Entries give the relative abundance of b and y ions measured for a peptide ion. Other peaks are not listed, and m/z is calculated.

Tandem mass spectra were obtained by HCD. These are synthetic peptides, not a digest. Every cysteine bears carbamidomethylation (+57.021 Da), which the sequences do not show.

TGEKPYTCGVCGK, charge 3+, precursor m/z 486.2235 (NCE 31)
147.113 : 337 y1, 159.076 : 536 b2
204.134 : 255 y2, 340.646 : 199 y6++
364.165 : 709 y3, 391.170 : 94 y7++
463.233 : 198 y4, 520.255 : 999 y5
521.228 : 315 y9++, 585.276 : 407 y10++
649.797 : 147 y11++, 676.330 : 417 b6
678.308 : 694 y12++, 680.285 : 626 y6
777.378 : 205 b7, 781.333 : 280 y7
1041.449 : 739 y9

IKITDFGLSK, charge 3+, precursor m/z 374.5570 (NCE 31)
147.113 : 303 y1, 174.118 : 37 y3++
234.145 : 979 y2, 242.186 : 187 b2
276.163 : 58 y5++, 286.176 : 63 b5++
347.229 : 256 y3, 355.270 : 79 b3
404.250 : 999 y4, 456.318 : 42 b4
504.790 : 96 y9++, 551.319 : 244 y5
571.345 : 298 b5, 666.346 : 66 y6
767.393 : 206 y7, 775.435 : 33 b7
880.477 : 75 y8

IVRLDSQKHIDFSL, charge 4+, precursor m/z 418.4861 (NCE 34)
110.071 : 696 H immonium, 132.102 : 999 y1
185.134 : 21 b3++, 213.160 : 100 b2
219.134 : 171 y2, 299.190 : 31 b5++
359.877 : 12 b9+++, 369.261 : 140 b3
430.237 : 36 y7++, 435.914 : 440 b11+++
482.345 : 29 b4, 484.937 : 32 b12+++
494.267 : 66 y8++, 513.947 : 29 b13+++
539.312 : 380 b9++, 595.854 : 270 b10++
597.372 : 586 b5, 653.367 : 615 b11++
684.404 : 110 b6, 726.902 : 59 b12++
812.462 : 212 b7, 940.557 : 264 b8

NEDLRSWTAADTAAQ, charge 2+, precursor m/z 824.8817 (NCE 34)
147.076 : 999 y1, 218.114 : 708 y2
244.093 : 186 b2, 289.151 : 65 y3
359.120 : 60 b3, 390.198 : 29 y4
451.212 : 19 b7++, 472.204 : 21 b4
501.736 : 64 b8++, 537.254 : 77 b9++
572.773 : 50 b10++, 576.262 : 7 y6
628.305 : 111 b5, 630.286 : 47 b11++
647.299 : 7 y7, 680.810 : 74 b12++
715.337 : 51 b6, 901.416 : 195 b7
1002.464 : 157 b8, 1073.501 : 265 b9
1144.538 : 180 b10, 1177.560 : 14 y11
1259.565 : 357 b11, 1360.613 : 78 b12
1405.671 : 18 y13, 1431.650 : 125 b13
1502.687 : 106 b14

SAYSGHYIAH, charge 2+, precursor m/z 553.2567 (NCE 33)
156.077 : 999 y1, 159.076 : 237 b2
227.114 : 267 y2, 320.664 : 69 y5++
322.140 : 110 b3, 340.198 : 86 y3
349.174 : 85 y6++, 392.690 : 244 y7++
409.172 : 31 b4, 474.222 : 504 y8++
503.261 : 232 y4, 509.741 : 133 y9++
603.252 : 105 b6, 640.320 : 107 y5
697.342 : 249 y6, 766.315 : 177 b7
784.374 : 487 y7, 879.400 : 129 b8
947.437 : 251 y8, 950.437 : 150 b9

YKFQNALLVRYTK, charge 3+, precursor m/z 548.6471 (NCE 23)
147.113 : 35 y1, 248.160 : 5 y2
292.166 : 252 b2, 333.700 : 10 y5++
341.171 : 10 b5++, 376.690 : 47 b6++
390.242 : 30 y6++, 411.224 : 11 y3
433.232 : 29 b7++, 439.234 : 30 b3
446.784 : 22 y7++, 482.303 : 15 y8++
489.774 : 9 b8++, 539.324 : 51 y9++
567.325 : 22 y4, 603.354 : 122 y10++
617.359 : 9 b10++, 666.393 : 55 y5
676.888 : 999 y11++, 681.336 : 7 b5
698.890 : 9 b11++, 740.935 : 65 y12++
749.414 : 48 b12++, 752.373 : 36 b6
779.477 : 66 y6, 865.457 : 19 b7
892.561 : 20 y7, 963.599 : 4 y8
978.541 : 5 b8, 1077.641 : 9 y9

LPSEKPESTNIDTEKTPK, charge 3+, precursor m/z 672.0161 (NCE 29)
147.113 : 121 y1, 211.144 : 299 b2
244.166 : 724 y2, 298.176 : 49 b3
345.213 : 290 y3, 352.203 : 151 y6++
409.716 : 163 y7++, 427.219 : 114 b4
466.258 : 176 y8++, 473.308 : 163 y4
485.248 : 46 b9++, 523.280 : 116 y9++
542.269 : 317 b10++, 555.314 : 178 b5
573.804 : 60 y10++, 598.812 : 96 b11++
617.320 : 105 y11++, 656.325 : 135 b12++
703.398 : 417 y6, 730.367 : 644 y13++
771.370 : 37 b14++, 781.409 : 59 b7
794.415 : 209 y14++, 818.425 : 999 y7
835.418 : 39 b15++, 858.936 : 134 y15++
868.441 : 61 b8, 885.941 : 113 b16++
902.452 : 899 y16++, 931.509 : 249 y8
934.468 : 31 b17++, 950.979 : 672 y17++
969.489 : 74 b9, 1045.552 : 143 y9
1083.532 : 208 b10, 1146.600 : 32 y10
1196.616 : 26 b11, 1233.632 : 42 y11
1311.643 : 23 b12, 1459.728 : 198 y13

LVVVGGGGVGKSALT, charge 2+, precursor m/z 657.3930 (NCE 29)
120.066 : 74 y1, 213.160 : 999 b2
233.150 : 107 y2, 304.187 : 2 y3
312.228 : 668 b3, 391.219 : 5 y4
411.297 : 65 b4, 452.248 : 2 y11++
462.287 : 9 b11++, 468.318 : 20 b5
501.783 : 18 y12++, 505.803 : 19 b12++
519.314 : 22 y5, 525.340 : 8 b6
541.322 : 9 b13++, 551.317 : 16 y13++
576.335 : 79 y6, 582.361 : 5 b7
597.864 : 3 b14++, 639.382 : 20 b8
675.404 : 12 y7, 732.425 : 22 y8
738.451 : 12 b9, 789.446 : 29 y9
795.472 : 5 b10, 846.468 : 61 y10
903.489 : 258 y11, 923.567 : 4 b11
1002.558 : 130 y12, 1010.599 : 12 b12
1081.636 : 71 b13, 1101.626 : 65 y13
1194.720 : 9 b14, 1200.695 : 3 y14

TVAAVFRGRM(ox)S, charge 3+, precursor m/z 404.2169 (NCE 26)
106.050 : 4 y1, 201.123 : 91 b2
253.085 : 3 y2, 272.160 : 10 b3
385.192 : 6 y6++, 434.727 : 16 y7++
466.208 : 4 y4, 470.245 : 75 y8++
505.764 : 999 y9++, 555.298 : 105 y10++

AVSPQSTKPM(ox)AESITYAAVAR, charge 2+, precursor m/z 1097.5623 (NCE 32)
171.113 : 206 b2, 175.119 : 363 y1
246.156 : 161 y2, 258.145 : 206 b3
345.224 : 161 y3, 355.198 : 53 b4
416.262 : 150 y4, 487.299 : 181 y5
570.288 : 203 b6, 650.362 : 137 y6
671.336 : 249 b7, 698.350 : 94 y13++
751.410 : 245 y7, 762.398 : 133 y14++
799.431 : 242 b8, 864.494 : 143 y8
951.526 : 281 y9, 968.993 : 264 y18++
1012.510 : 122 y19++, 1080.568 : 303 y10
1151.605 : 190 y11, 1298.641 : 55 y12
1395.694 : 999 y13, 1523.789 : 92 y14
1624.836 : 99 y15